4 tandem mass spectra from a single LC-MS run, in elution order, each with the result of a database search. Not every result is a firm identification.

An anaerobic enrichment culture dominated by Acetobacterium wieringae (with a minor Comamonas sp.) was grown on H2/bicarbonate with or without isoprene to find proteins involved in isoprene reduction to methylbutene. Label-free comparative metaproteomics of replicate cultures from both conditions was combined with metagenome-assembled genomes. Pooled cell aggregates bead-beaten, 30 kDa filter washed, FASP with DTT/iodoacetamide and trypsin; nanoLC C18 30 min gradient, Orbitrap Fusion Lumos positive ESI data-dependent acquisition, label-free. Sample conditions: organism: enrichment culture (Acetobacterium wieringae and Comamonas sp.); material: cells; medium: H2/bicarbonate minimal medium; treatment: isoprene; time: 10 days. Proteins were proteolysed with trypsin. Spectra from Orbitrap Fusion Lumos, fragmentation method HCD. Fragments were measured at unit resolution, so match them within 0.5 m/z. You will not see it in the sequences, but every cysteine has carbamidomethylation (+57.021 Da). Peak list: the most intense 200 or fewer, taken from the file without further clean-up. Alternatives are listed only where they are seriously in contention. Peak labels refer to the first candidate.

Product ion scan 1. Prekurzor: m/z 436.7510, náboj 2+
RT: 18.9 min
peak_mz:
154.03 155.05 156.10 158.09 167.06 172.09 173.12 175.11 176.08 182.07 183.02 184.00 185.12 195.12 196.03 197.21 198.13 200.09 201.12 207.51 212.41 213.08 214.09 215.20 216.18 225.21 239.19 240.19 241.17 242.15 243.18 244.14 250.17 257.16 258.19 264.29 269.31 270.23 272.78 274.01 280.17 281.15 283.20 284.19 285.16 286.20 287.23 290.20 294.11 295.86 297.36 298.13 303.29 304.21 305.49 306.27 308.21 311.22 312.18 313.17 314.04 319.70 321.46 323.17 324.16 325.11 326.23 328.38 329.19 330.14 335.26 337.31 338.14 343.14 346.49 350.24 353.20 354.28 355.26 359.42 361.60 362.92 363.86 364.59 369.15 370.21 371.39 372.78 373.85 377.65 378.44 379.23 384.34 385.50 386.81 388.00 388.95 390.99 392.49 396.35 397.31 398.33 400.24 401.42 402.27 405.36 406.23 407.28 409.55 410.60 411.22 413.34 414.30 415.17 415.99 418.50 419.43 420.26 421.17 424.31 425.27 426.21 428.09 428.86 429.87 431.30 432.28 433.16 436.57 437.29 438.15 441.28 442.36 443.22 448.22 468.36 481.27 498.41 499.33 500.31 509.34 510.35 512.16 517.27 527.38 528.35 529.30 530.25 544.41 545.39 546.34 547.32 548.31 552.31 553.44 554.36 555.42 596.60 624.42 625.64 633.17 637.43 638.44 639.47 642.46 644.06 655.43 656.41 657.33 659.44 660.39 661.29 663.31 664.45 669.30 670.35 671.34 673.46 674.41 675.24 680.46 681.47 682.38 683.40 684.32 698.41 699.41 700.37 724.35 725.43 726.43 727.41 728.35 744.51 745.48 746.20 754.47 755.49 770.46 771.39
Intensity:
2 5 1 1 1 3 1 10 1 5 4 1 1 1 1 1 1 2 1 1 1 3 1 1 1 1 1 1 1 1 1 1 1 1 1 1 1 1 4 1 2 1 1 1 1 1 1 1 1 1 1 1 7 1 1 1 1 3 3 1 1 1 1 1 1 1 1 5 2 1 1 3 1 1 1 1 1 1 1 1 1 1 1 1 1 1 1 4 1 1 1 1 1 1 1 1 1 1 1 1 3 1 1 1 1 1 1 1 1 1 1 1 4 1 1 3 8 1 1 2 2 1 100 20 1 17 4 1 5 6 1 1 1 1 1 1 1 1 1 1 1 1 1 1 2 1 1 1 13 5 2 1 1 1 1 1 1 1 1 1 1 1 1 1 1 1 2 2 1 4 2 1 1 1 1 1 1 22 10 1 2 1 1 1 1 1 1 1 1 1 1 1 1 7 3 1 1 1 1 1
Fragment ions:
175.11,y_1 +R
303.29,y_2 +K
431.30,y_3 +Q
544.41,y_4 +I
272.78,y_4++
673.46,y_5 +E
337.31,y_5++
744.51,y_6 +A
372.78,y_6++
655.43,y_5-H2O
182.07,b_2-H2O
311.22,b_3-H2O
172.09,a_2
428.09,prec-H2O++
432.28,y_3 isotope
545.39,y_4 isotope
674.41,y_5 isotope
745.48,y_6 isotope
Likeliest peptide: QAEIQKR, 90%
Share of listed intensity explained: 59%
Precursor neutral mass: 871.487 Da
Order not shown by the fragments: none

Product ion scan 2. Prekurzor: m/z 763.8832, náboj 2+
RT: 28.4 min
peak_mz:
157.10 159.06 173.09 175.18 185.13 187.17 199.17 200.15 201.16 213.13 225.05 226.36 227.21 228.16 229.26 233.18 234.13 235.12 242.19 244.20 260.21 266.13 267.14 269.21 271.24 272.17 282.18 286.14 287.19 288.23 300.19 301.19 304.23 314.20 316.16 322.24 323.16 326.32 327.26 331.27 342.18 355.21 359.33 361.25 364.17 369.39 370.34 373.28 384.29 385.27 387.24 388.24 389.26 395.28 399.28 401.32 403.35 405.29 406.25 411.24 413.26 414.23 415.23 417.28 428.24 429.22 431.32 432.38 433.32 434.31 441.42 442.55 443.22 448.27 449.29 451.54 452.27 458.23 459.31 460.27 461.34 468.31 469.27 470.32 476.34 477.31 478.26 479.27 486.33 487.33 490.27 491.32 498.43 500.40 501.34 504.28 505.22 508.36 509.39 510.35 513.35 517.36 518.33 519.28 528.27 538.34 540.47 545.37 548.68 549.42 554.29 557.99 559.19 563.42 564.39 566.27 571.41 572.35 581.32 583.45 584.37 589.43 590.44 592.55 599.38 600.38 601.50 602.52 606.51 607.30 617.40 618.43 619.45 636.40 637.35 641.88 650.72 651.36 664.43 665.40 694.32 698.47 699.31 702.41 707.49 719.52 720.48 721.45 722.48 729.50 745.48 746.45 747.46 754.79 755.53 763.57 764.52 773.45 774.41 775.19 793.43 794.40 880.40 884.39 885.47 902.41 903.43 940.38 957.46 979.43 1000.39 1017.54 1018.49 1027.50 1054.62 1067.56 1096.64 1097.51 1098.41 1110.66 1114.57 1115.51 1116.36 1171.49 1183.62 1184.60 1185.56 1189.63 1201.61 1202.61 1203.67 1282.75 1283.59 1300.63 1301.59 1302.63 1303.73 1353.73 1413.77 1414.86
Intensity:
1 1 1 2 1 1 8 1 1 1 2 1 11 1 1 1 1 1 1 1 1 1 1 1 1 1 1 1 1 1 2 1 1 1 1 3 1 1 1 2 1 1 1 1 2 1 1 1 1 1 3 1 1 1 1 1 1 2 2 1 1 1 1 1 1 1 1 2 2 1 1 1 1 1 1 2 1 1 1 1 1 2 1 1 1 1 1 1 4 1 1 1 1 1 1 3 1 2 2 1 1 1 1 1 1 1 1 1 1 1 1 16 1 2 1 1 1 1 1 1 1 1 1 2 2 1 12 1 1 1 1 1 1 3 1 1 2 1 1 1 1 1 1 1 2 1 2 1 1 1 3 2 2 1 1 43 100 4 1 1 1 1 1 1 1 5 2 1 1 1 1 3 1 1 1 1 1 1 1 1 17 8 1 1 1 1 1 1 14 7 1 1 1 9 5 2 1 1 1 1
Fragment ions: no assignments
Likeliest peptide: no reliable match
Precursor neutral mass: 1525.752 Da

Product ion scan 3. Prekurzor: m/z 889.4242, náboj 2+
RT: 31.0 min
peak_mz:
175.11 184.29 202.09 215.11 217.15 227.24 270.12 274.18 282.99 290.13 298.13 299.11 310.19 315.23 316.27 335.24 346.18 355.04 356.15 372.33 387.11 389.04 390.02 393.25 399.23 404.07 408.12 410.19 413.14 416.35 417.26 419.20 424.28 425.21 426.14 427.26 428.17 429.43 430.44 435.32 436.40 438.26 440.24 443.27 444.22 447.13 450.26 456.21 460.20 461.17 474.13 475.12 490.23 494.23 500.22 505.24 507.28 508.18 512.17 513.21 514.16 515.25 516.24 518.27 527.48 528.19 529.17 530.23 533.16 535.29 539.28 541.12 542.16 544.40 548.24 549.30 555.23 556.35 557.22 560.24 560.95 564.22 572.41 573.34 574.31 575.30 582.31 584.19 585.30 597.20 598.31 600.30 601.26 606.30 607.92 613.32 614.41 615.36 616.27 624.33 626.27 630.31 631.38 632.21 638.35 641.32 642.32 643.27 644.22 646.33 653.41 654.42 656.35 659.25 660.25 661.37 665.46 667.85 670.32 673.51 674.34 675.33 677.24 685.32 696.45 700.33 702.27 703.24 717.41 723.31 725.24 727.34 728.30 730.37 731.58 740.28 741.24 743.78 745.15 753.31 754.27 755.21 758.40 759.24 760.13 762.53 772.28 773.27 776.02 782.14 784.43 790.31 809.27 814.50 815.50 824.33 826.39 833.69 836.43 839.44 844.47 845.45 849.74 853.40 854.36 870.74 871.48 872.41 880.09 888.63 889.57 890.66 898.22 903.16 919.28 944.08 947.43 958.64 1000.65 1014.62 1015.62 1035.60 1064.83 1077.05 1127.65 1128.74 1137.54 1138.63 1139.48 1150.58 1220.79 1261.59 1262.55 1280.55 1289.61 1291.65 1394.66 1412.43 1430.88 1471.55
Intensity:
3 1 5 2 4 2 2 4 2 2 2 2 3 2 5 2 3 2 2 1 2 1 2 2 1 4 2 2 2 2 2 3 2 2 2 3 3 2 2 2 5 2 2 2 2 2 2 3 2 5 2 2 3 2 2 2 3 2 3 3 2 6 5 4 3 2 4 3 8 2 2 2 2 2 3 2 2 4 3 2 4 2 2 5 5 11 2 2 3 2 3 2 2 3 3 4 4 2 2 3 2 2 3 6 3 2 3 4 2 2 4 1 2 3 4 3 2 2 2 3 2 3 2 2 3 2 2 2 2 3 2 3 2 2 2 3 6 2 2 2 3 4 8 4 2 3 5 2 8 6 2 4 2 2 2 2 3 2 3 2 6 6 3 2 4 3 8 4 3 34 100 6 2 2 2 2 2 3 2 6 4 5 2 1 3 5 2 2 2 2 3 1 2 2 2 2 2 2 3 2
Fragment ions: no assignments
Likeliest peptide: not identified
Precursor neutral mass: 1776.834 Da

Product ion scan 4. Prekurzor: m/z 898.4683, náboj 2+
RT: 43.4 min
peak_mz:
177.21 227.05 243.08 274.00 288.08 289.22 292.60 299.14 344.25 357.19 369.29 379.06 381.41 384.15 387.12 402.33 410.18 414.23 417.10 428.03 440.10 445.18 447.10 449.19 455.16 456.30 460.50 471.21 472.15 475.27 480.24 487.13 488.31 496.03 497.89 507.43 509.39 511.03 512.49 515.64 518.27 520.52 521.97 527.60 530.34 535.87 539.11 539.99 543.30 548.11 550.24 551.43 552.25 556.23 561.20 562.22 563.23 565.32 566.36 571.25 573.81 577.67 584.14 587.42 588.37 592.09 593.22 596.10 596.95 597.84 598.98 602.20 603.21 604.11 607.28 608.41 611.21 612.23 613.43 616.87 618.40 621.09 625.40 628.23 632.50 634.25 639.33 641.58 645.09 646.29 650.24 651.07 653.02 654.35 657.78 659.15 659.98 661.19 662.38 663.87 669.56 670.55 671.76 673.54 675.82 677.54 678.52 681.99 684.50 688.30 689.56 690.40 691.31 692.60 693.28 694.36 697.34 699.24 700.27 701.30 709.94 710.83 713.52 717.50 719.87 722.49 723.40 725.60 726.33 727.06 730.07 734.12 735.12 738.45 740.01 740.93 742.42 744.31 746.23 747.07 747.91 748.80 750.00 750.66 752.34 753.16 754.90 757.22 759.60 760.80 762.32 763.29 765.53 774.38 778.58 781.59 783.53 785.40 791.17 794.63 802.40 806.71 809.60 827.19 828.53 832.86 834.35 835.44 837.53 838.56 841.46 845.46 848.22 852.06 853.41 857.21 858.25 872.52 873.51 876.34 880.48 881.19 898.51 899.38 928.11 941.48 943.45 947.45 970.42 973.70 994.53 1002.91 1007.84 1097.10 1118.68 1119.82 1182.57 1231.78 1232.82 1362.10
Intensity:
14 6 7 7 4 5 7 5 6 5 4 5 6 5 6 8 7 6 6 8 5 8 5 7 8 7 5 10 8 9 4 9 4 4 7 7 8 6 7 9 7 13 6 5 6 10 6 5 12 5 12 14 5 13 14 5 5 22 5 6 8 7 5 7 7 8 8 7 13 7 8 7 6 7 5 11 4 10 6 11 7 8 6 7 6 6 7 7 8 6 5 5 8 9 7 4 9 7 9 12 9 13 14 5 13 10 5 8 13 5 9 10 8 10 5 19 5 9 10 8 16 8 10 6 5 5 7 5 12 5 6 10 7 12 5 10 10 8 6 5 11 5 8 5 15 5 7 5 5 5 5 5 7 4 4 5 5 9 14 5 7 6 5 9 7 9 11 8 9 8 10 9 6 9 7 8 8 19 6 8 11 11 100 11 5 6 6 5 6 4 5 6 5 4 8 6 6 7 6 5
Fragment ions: no assignments
Likeliest peptide: none found
Precursor neutral mass: 1794.922 Da